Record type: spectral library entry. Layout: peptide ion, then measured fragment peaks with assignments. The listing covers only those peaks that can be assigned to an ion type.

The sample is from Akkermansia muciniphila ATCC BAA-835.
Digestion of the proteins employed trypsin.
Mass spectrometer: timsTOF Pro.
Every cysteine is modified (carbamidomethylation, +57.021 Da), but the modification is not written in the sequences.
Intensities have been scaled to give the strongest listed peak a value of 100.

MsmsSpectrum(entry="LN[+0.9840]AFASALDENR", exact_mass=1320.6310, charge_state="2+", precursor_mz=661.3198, mzs=[229.120, 272.134, 272.160, 290.150, 300.158, 334.139, 377.183, 405.176, 418.204, 419.225, 429.208, 447.230, 490.264, 516.205, 518.263, 533.231, 547.269, 577.295, 587.278, 595.773, 596.258, 604.781, 605.282, 646.312, 652.817, 658.310, 676.325, 717.350, 786.369, 804.381, 875.418, 904.430, 1004.470, 1022.488, 1208.548, 1321.634], intensities=[4.2, 1.2, 4.7, 3.5, 6.7, 9.0, 2.7, 11.0, 10.2, 13.1, 1.6, 3.9, 7.7, 2.8, 4.7, 11.1, 1.1, 1.7, 1.1, 1.9, 3.4, 2.9, 4.0, 11.4, 3.1, 3.5, 4.8, 21.0, 3.5, 55.4, 38.8, 1.4, 3.0, 25.9, 1.1, 100.0], ion=["b2", "y2-NH3", "a3", "int(AFA)", "b3", "int(N[+0.9840]AF)", "int(AFAS)", "int(N[+0.9840]AFA)", "y3", "a4", "b4-H2O", "b4", "a5", "y4-NH3", "b5", "y4", "y10^2", "a6", "b6-H2O", "y11-H2O^2", "y11-NH3^2", "y11^2", "b6", "y5", "precursor-NH3^2", "b7-H2O", "b7", "y6", "y7-H2O", "y7", "y8", "b9", "y9-H2O", "y9", "y11", "precursor"])
Confidence: firm